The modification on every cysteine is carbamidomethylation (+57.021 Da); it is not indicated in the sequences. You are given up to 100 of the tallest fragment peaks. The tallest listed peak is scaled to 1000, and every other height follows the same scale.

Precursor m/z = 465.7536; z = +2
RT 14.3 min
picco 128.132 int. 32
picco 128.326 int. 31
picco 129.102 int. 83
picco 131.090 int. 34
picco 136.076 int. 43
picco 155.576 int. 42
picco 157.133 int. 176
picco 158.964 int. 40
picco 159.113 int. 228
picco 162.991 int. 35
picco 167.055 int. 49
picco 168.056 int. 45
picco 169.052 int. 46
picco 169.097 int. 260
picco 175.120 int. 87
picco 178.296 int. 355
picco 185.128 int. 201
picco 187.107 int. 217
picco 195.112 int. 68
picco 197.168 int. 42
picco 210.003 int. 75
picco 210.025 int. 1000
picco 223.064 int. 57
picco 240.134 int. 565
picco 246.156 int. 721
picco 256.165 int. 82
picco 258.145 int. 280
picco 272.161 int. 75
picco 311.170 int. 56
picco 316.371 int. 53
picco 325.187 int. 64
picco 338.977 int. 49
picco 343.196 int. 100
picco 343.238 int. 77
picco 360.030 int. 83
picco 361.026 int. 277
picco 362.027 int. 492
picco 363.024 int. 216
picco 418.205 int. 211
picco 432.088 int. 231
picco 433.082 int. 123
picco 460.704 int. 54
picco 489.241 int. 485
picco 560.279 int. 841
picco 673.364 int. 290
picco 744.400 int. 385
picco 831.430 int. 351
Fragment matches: y1 +R 175.120, y2 +A 246.156, y4 +GD 418.205, y5 +A 489.241, y6 +A 560.279, y7 +L 673.364, y8 +A 744.400, y9 +S 831.430, b2 +VS 187.107, b3 +A 258.145, b2-H2O 169.097, b3-H2O 240.134, a2 159.113, int. AL-CO 157.133, int. AL 185.128, int. ALA 256.165, int. SAL 272.161, int. SALA 343.196
What it could be:
1) VSALAAGDAR, probability 0.99
Theoretical neutral mass: 929.4930 Da
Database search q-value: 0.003
Species: Xenopus laevis
Neutral mass: 929.493 Da
Peptide ends: one end was not made by the enzyme
Order not fixed by the main ion series: G7-D8

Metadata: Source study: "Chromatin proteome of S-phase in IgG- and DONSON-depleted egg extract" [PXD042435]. The sample was prepared from Xenopus laevis. Recorded for this sample: material: egg extract replicating chromatin; fraction: band 06. The protease here was trypsin. Source instrument: Orbitrap Fusion Lumos.